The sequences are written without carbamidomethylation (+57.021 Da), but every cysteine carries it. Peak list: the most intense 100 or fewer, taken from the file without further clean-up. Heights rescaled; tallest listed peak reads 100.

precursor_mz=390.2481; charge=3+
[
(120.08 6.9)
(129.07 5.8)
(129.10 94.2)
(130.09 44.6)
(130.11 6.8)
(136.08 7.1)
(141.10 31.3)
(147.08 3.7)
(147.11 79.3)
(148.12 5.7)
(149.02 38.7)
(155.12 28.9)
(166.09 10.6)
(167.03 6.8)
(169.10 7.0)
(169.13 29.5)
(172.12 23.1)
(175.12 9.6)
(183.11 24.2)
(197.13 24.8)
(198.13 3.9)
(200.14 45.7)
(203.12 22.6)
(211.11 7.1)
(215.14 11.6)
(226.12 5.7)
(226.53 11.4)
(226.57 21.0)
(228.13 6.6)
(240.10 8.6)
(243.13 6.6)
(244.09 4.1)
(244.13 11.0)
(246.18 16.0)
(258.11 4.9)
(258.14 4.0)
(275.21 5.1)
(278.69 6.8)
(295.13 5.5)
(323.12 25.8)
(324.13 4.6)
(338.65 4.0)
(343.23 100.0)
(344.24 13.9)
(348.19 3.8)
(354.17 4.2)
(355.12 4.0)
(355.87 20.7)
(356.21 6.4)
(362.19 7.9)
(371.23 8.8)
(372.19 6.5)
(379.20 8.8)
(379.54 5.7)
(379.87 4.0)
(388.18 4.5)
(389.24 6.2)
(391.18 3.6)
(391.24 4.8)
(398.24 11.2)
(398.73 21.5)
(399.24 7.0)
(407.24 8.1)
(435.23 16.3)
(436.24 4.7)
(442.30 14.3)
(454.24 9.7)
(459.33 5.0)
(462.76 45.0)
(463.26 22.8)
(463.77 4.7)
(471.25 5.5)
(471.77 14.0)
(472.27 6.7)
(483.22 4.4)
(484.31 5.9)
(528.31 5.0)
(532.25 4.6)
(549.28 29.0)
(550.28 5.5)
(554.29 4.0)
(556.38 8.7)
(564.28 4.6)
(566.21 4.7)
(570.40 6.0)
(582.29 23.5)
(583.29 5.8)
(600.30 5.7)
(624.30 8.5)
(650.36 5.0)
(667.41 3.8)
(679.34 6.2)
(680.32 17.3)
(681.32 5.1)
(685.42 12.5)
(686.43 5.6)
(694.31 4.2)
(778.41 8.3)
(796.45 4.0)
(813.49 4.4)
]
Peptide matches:
  KEILEPALKK (99%)
PTMs: none
Theoretical neutral mass: 1167.7227 Da
Explained intensity: 32%
Bond coverage: 7 of 9
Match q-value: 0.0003
Observed mass: 1167.722 Da
Order taken from the database: K1-E2, A7-L8
Identified fragments: {"129.10": "y(1)-H2O", "130.09": "y(1)-NH3", "130.11": "y(1)-H2O iso1", "147.11": "y(1)", "148.12": "y(1) iso1", "258.14": "b(2)", "275.21": "y(2)", "278.69": "y(5)++", "343.23": "a(3)", "344.24": "a(3) iso1", "371.23": "b(3)", "442.30": "y(4)-NH3", "459.33": "y(4)", "484.31": "b(4)", "556.38": "y(5)", "667.41": "y(6)-H2O", "685.42": "y(6)", "686.43": "y(6) iso1"}

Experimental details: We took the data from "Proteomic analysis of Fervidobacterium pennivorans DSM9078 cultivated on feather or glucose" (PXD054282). The sample originates from Fervidobacterium pennivorans DSM 9078. Enzyme: trypsin. The data come from Orbitrap Exploris 480.